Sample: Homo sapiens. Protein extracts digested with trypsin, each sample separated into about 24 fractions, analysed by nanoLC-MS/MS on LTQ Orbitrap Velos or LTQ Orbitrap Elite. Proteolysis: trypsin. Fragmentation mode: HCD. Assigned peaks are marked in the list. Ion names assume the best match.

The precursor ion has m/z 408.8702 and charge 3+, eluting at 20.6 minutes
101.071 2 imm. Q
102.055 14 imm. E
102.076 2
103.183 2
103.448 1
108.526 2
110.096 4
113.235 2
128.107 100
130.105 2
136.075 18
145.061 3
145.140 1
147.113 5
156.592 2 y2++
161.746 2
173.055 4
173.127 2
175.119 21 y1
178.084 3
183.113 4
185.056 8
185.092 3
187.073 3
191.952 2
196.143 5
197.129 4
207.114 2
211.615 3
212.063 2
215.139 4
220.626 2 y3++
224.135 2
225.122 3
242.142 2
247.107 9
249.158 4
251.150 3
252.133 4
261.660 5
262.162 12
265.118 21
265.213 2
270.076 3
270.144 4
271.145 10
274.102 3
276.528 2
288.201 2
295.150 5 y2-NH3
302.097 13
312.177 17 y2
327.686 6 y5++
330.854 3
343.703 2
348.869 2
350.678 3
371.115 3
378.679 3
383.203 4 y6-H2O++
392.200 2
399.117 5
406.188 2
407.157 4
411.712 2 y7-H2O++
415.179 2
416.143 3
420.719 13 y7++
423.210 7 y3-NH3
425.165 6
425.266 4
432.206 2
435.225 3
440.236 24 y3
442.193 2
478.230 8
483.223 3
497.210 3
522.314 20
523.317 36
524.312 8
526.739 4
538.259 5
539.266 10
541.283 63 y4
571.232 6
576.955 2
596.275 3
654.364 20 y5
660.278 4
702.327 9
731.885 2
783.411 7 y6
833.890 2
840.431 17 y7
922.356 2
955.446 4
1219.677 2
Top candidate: (carb)-LNNGEITQHR
Match confidence: 90%
Modifications: carbamylation on the N-terminus | Molecular formula: C49H81N19O18 | Monoisotopic mass: 1223.6007 Da | Precursor error: -9.7 ppm | Share of listed intensity explained: 32% | Protein: C4b-binding protein alpha chain (C4BPA, P04003) | Protein positions: 370-379 | Precursor neutral mass: 1223.589 Da | Order not fixed by the main ion series: L1-N3